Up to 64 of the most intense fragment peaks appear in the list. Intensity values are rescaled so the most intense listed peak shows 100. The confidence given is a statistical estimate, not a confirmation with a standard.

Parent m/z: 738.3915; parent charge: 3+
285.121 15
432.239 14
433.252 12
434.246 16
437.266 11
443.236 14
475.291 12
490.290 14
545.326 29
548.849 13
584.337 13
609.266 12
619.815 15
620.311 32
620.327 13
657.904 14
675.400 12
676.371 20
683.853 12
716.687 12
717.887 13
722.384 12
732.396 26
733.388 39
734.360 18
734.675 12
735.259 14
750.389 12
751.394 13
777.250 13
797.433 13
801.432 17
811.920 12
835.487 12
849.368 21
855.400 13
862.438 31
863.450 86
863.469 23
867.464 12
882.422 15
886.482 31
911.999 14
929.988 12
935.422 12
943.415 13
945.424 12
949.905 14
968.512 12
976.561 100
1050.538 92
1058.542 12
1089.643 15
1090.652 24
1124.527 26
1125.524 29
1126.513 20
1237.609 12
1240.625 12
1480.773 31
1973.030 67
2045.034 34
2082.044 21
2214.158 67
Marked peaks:
434.246: y3
620.311: y5
733.388: y6
862.438: y7
1124.527: y9
1237.609: y10
732.396: y12(2+)
1050.538: y19(2+)
750.389: b8
863.469: b9
432.239: b9(2+)
976.561: b10
1089.643: b11
545.326: b11(2+)
676.371: b13(2+)
1480.773: b14
797.433: b15(2+)
2082.044: y19-H2O
1125.524: y9 13C
Putative IDs: {"LGANSGLHIIIFDEIDAIC[Propionamide]K": 0.90}
Mods: propionamide on C19
Mass error: -1.6 ppm
Measured neutral mass: 2212.153 Da
Residues the ladder does not order: G2-H8, F12-D13, D16-A17, I18-K20

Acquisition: Sample origin: Homo sapiens. Sample details: material: cerebral cortex; clinical group: chronic traumatic encephalopathy; extract: sarkosyl-insoluble fraction. Digestion protease: trypsin. Acquisition was done on timsTOF Pro.